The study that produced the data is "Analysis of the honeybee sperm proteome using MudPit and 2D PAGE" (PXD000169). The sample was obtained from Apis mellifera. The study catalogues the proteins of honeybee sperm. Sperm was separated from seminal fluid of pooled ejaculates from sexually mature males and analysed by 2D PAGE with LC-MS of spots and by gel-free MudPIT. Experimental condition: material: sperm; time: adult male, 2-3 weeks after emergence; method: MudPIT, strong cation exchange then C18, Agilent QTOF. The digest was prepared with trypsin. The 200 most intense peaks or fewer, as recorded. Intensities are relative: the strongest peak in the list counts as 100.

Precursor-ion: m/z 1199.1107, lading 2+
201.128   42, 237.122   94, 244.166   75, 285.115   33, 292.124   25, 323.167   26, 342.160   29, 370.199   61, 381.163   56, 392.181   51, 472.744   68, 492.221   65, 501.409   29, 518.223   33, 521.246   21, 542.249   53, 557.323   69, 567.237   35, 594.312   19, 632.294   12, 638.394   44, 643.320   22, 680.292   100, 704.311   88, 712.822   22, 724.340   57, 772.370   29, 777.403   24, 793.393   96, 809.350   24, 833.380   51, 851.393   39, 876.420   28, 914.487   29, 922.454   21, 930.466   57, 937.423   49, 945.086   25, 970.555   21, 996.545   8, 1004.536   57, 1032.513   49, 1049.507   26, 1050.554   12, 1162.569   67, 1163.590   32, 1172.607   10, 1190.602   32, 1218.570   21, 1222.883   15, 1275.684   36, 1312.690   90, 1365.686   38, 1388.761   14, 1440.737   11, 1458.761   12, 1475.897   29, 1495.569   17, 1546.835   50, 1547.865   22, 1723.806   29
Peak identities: 244.166 y2 +PK, 793.393 y7, 1049.507 y9 +QQ, 1162.569 y10 +L, 1275.684 y11 +L, 1388.761 y12 +L, 1546.835 y14 +AS, 201.128 b2 +SI, 704.311 b9, 851.393 b10 +F, 922.454 b11 +A, 1032.513 y9-17, 542.249 b7-18, 833.380 b10-18, 1458.761 b16-18, 1190.602 prec-17^2, 292.124 internal SGF, 370.199 internal LQQ, 1163.590 y10+i
ID: SISGGTGSGFASLLLQQLSADYPK
Estimated confidence: strong, 90%
Mods: none
Formula: C106H169N27O36
Calculated mass: 2396.2224 Da
Mass error: -6.5 ppm
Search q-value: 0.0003
Organism: Apis mellifera
Order not shown by the fragments: S1-I2, S3-G9, L18-Y22, P23-K24